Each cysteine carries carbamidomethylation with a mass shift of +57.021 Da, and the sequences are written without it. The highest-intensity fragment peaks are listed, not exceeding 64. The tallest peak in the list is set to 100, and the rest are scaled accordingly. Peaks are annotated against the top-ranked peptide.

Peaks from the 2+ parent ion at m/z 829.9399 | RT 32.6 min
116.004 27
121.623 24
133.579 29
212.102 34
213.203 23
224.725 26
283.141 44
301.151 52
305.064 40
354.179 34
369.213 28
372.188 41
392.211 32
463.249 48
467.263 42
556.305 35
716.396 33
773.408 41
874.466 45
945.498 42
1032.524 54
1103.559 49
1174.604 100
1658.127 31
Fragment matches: y4 (392.211); y5 +A (463.249); y8 +PGV (716.396); y9 +G (773.408); y10 +T (874.466); y11 +A (945.498); y12 +S (1032.524); y13 +A (1103.559); y14 +A (1174.604); b4 (301.151); b5 +A (372.188); b7 +LA (556.305); b3-H2O (212.102); b4-H2O (283.141); b5-H2O (354.179); b6-H2O (467.263)
Call: ASAAALAASATGPGVAASSK
Reliability: 0.99
Explained intensity: 76%
Cleavages seen: 11 of 19
Protein's organism: Sordaria macrospora
Precursor neutral mass: 1657.865 Da
Residues the ladder does not order: A1-A4, P13-V15, A17-K20

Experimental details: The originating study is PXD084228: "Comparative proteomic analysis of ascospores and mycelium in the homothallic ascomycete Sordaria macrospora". Biological source: Sordaria macrospora. Sample conditions: genotype: wild type; medium: SWG medium. The digest was prepared with trypsin. Note that the data were acquired on Q Exactive HF with HCD fragmentation.